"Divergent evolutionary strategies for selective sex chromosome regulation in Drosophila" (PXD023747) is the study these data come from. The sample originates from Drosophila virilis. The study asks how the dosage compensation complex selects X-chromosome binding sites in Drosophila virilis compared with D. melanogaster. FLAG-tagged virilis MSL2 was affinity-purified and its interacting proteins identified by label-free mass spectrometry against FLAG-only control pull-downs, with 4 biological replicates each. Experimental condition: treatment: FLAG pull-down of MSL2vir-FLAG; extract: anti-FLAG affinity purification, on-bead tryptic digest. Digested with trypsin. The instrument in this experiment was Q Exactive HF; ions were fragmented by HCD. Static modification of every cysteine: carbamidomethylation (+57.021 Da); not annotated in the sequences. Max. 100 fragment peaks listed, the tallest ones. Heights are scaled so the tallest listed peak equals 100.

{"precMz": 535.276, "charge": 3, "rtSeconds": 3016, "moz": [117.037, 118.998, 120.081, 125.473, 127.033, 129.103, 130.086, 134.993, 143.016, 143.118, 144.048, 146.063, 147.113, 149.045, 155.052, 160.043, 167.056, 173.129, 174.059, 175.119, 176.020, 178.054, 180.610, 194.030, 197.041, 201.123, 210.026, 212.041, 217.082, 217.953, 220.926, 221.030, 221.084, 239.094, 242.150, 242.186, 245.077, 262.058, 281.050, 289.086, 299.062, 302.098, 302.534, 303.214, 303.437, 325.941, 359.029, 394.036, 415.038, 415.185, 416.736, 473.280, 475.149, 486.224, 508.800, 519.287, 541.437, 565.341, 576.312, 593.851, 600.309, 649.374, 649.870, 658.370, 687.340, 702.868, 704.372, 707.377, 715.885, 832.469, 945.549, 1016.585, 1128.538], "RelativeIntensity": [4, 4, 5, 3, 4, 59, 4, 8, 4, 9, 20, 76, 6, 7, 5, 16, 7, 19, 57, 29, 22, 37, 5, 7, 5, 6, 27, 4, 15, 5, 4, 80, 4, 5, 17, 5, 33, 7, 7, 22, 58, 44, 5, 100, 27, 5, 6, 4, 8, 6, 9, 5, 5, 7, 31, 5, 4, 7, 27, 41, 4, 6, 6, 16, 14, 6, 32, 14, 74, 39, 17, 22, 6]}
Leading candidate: (+42.01)-MDEGIALKQGTDKR - secure
Molecular formula: C66H114N20O24S; Intensity explained: 58%; Taxon: Drosophila virilis
Peaks accounted for: y2+ (303.214); a1+ (146.063); y13++ (715.885); b1+ (174.059); internal DEG (302.098); y11++ (593.851); y7+ (832.469); internal DE (245.077); y6+ (704.372); y9++ (508.800); y1+ (175.119); y5+ (576.312); b2+ (289.086); y9+ (1016.585); internal GIA (242.150); y8+ (945.549); y12++ (658.370); internal TD (217.082); y6-NH3+ (687.340); y13-NH3++ (707.377); y7++ (416.736); y10++ (565.341); internal DEGI (415.185); y12-H2O++ isotope (649.870); y12-H2O++ (649.374); internal LK (242.186); y4+ (519.287); y8++ (473.280); b4+ (475.149)